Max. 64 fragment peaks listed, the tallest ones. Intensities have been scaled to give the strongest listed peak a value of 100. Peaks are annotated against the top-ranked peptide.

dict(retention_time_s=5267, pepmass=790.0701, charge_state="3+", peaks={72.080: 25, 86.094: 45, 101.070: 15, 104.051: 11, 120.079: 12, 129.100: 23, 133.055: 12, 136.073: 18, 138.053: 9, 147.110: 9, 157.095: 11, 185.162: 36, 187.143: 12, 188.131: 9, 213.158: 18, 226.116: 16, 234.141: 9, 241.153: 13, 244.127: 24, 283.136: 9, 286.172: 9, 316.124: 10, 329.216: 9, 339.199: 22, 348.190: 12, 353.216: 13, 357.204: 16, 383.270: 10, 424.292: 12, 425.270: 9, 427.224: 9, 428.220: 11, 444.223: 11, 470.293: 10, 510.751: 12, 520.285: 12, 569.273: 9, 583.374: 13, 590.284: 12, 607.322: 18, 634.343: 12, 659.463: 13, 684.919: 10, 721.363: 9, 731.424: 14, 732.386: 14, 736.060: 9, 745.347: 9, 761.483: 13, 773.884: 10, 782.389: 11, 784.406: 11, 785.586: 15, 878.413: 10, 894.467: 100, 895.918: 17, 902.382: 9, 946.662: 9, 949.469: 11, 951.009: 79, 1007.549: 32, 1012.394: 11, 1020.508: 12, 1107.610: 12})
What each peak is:
y4 520.285
y5 +S 607.322
y8 +QDV 949.469
y9 +A 1020.508
y9++ 510.751
b2 +VI 213.158
b4 +AC[Carbamidomethyl] 444.223
y5-NH3 590.284
a2 185.162
imm(V) 72.080
imm(L/I) 86.094
imm(Q) 101.070
imm(M) 104.051
imm(F) 120.079
Possible identities:
* VIAC[Carbamidomethyl]IGDGSFQVTAQDVSTMLR: 90%
Formula: C100H166N28O34S2; Mass error: +13.6 ppm; Share of listed intensity explained: 25%; Cleavages seen: 6 of 21; From protein: pyruvate decarboxylase (L484_012030, W9QRW2)

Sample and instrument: Species: Morus alba. Proteolysis: trypsin. Instrument and fragmentation method: 6550 iFunnel Q-TOF LC/MS, CID.